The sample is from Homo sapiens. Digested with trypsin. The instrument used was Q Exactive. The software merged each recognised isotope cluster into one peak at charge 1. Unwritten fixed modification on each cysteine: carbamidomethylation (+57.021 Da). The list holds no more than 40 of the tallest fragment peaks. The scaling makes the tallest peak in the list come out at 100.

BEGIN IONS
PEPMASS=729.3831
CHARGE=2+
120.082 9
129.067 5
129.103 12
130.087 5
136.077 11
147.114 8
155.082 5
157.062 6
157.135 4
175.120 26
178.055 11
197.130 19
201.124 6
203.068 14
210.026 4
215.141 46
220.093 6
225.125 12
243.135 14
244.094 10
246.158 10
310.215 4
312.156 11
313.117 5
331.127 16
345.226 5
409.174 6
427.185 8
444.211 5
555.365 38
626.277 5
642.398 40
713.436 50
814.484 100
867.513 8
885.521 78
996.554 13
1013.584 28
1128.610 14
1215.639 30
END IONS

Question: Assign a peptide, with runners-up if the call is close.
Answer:
1. ELSDQATASPIVAR | 0.99

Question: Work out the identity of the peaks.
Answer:
175.120 → y1 +R
246.158 → y2 +A
345.226 → y3 +V
555.365 → y5 +PI
642.398 → y6 +S
713.436 → y7 +A
814.484 → y8 +T
885.521 → y9 +A
1013.584 → y10 +Q
1128.610 → y11 +D
1215.639 → y12 +S
243.135 → b2 +EL
867.513 → y9-H2O
996.554 → y10-NH3
225.125 → b2-H2O
312.156 → b3-H2O
427.185 → b4-H2O
626.277 → b6-H2O
215.141 → a2
201.124 → int. LS
203.068 → int. SD
244.094 → int. DQ
310.215 → int. PIV
313.117 → int. SDQ-H2O
331.127 → int. SDQ
444.211 → int. LSDQ

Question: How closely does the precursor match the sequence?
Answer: With a calculated m/z of 729.3834, the error comes to -0.4 ppm.

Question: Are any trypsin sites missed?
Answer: None.

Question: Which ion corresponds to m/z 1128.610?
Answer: The peak at m/z 1128.610 is the ion y11, which here means the last 11 residues (DQATASPIVAR), charge 1+.